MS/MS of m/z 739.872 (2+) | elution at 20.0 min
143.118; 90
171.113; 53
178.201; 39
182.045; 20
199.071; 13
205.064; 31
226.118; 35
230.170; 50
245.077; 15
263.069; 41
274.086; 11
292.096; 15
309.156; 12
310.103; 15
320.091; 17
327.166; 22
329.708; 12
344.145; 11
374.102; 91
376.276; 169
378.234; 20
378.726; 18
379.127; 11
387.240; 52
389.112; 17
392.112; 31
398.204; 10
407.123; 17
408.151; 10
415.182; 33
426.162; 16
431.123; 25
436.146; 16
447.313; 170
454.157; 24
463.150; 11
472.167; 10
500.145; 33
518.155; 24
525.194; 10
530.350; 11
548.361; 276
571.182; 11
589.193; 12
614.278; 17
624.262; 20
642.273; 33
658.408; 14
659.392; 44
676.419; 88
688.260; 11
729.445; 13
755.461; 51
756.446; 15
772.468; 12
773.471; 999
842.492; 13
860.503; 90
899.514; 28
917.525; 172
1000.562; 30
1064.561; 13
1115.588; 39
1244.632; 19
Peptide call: AVEDM[Oxidation]GSPQTAK[TMT6plex], confident
PTMs: oxidation on M5 and a TMT 6/10/11-plex tag on K12; Elemental formula: C58[13C]4H104N15[15N]O23S; Explained intensity: 86%; Backbone bonds with an ion: 9 of 11; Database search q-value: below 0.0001; From protein: Clustered mitochondria protein homolog (Cluh, Q5SW19); Position in protein: 1294-1305
What each peak is:
m/z 376.276: y1 +K[TMT6plex]
m/z 447.313: y2 +A
m/z 548.361: y3 +T
m/z 676.419: y4 +Q
m/z 773.471: y5 +P
m/z 860.503: y6 +S
m/z 917.525: y7 +G
m/z 1064.561: y8 +M[Oxidation]
m/z 171.113: b2 +AV
m/z 415.182: b4 +ED
m/z 530.350: y3-H2O
m/z 658.408: y4-H2O
m/z 659.392: y4-NH3
m/z 755.461: y5-H2O
m/z 756.446: y5-NH3
m/z 842.492: y6-H2O
m/z 899.514: y7-H2O
m/z 1000.562: y8-CH4SO
m/z 1115.588: y9-CH4SO
m/z 1244.632: y10-CH4SO
m/z 642.273: b7-CH4SO
m/z 688.260: b7-H2O
m/z 143.118: a2
m/z 205.064: int(M[Oxidation]G)
m/z 226.118: int(PQ)
m/z 245.077: int(ED)
m/z 263.069: int(DM[Oxidation])
m/z 274.086: int(M[Oxidation]GS-H2O)
m/z 292.096: int(M[Oxidation]GS)
m/z 309.156: int(PQT-H2O)
m/z 320.091: int(DM[Oxidation]G)
m/z 327.166: int(PQT)
m/z 344.145: int(VED)
m/z 374.102: int(EDM[Oxidation]-H2O)
m/z 392.112: int(EDM[Oxidation])
m/z 398.204: int(PQTA)
m/z 407.123: int(DM[Oxidation]GS)
m/z 230.170: intact tag

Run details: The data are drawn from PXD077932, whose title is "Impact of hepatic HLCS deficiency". The sample was taken from Mus musculus. The sample: run type: fraction series; material: liver; genotype: Hlcs floxed; time: 24 h fasted; tmt mix: eGFP-injected control and iCre-injected Hlcs liver knockout; fraction: 17. Cleavage enzyme: trypsin. Note that the data were acquired on Orbitrap Fusion Lumos with HCD fragmentation.